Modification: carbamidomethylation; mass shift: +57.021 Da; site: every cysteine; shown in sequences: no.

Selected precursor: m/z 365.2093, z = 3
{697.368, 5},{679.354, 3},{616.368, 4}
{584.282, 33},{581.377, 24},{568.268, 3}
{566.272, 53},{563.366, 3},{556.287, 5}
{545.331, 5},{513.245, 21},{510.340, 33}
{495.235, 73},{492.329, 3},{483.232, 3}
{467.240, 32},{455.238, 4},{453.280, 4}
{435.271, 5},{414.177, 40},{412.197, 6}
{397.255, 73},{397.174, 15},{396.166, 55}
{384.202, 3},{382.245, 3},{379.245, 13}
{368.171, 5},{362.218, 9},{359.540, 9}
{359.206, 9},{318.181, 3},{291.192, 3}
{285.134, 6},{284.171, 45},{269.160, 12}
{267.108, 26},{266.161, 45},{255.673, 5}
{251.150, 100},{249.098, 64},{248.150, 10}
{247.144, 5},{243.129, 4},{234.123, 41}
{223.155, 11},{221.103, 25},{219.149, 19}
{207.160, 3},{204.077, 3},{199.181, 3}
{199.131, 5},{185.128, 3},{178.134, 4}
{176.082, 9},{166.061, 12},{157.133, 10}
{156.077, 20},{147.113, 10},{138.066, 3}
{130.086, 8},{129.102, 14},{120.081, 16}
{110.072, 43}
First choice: EHFVAILHK (confidence 99%)
Precursor mass error: -1.8 ppm; Protein match: Volume-regulated anion channel subunit LRRC8B (LRRC8B, Q6P9F7); Observed mass: 1092.606 Da; Order taken from the database: E1-H2
Explained peaks: [(147.113, "y1"), (284.171, "y2"), (397.255, "y3"), (199.131, "y3++"), (510.340, "y4"), (255.673, "y4++"), (581.377, "y5"), (291.192, "y5++"), (267.108, "b2"), (414.177, "b3"), (513.245, "b4"), (584.282, "b5"), (697.368, "b6"), (129.102, "y1-H2O"), (130.086, "y1-NH3"), (266.161, "y2-H2O"), (379.245, "y3-H2O"), (492.329, "y4-H2O"), (249.098, "b2-H2O"), (396.166, "b3-H2O"), (495.235, "b4-H2O"), (566.272, "b5-H2O"), (679.354, "b6-H2O"), (556.287, "a5"), (359.206, "parent-H2O+++"), (157.133, "int. AI-CO"), (185.128, "int. AI"), (219.149, "int. FV-CO"), (223.155, "int. LH-CO"), (247.144, "int. FV"), (251.150, "int. LH"), (285.134, "int. HF"), (318.181, "int. FVA"), (384.202, "int. HFV"), (435.271, "int. AILH"), (455.238, "int. HFVA"), (110.072, "immonium H"), (120.081, "immonium F"), (359.540, "parent-H2O+++ isotope")]

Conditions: The sample comes from Homo sapiens. Fragmentation | HCD.